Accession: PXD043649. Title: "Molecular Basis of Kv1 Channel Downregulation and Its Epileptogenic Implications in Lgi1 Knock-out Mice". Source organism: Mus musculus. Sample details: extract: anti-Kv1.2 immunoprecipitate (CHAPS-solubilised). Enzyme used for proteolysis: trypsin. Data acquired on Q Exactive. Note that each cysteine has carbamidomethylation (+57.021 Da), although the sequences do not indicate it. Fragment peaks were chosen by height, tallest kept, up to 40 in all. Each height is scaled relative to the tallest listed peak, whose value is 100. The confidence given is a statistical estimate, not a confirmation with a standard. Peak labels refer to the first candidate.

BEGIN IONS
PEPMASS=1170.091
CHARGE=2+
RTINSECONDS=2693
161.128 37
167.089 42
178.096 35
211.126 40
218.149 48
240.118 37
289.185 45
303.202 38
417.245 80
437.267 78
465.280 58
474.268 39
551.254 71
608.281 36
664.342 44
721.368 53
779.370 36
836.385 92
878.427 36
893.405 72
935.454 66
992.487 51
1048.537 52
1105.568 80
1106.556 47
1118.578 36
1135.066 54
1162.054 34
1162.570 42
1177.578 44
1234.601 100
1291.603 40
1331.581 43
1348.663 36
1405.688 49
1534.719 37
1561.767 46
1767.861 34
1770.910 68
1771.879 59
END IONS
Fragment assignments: -
Proposed peptide: no reliable match